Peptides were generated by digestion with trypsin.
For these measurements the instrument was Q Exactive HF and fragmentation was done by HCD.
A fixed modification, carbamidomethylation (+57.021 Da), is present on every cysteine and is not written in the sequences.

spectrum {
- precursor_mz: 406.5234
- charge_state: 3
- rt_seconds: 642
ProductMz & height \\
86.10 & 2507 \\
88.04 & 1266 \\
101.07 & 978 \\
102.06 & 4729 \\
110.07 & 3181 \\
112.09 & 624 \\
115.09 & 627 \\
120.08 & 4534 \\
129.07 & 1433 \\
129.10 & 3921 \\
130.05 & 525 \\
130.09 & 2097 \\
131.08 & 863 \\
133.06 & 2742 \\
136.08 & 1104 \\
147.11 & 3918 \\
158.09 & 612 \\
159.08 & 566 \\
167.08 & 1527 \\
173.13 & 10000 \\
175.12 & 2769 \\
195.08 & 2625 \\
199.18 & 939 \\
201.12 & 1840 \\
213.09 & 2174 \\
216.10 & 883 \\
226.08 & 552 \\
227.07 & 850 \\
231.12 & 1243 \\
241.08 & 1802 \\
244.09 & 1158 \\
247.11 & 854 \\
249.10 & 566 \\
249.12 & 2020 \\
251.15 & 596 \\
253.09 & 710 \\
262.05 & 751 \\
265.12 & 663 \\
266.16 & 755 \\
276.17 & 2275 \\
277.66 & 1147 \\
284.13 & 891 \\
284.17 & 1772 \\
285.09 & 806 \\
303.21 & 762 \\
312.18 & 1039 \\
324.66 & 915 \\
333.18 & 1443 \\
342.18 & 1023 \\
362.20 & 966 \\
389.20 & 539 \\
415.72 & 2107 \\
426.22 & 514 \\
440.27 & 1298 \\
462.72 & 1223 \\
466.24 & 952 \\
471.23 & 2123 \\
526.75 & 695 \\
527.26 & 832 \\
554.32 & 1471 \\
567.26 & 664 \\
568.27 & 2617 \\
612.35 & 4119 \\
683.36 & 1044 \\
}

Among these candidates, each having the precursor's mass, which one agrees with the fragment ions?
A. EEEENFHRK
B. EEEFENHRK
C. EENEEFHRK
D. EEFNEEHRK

B fits best.

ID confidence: 0.99
Ions assigned:
- a1, 102.06
- F immonium, 120.08
- y1-H2O, 129.10
- y1, 147.11
- H immonium, 110.07
- y7-H2O 2+, 471.23
- y6 2+, 415.72
- y1-NH3, 130.09
- b2-H2O, 241.08
- y4, 554.32
- y5-H2O 2+, 333.18
- y3, 440.27
- y4 2+, 277.66
- y5, 683.36
- y5 2+, 342.18
- y2, 303.21
- R-NH3 immonium, 112.09